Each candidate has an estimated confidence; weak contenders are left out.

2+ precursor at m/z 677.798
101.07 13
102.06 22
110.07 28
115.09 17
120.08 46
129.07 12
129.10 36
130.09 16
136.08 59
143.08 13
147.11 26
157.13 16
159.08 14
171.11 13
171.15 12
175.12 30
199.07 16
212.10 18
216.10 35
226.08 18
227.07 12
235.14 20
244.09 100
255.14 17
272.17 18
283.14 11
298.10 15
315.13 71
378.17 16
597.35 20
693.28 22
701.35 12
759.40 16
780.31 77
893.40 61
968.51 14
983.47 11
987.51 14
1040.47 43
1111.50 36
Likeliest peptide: NEAFLSC[+57.0215]SC[+71.0371]PR [0.75]
Identified fragments: 102.06 = immonium E; 120.08 = immonium F; 175.12 = y1; 216.10 = a2; 226.08 = b2-H2O; 227.07 = b2-NH3; 244.09 = b2; 255.14 = y2-NH3; 272.17 = y2; 298.10 = b3-NH3; 315.13 = b3; 693.28 = y5; 780.31 = y6; 893.40 = y7; 1040.47 = y8; 1111.50 = y9

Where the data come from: Sample from Bordetella bronchiseptica. Sample conditions: material: cells; medium: Stainer-Scholte medium. enzyme=trypsin. These spectra were measured on Q Exactive.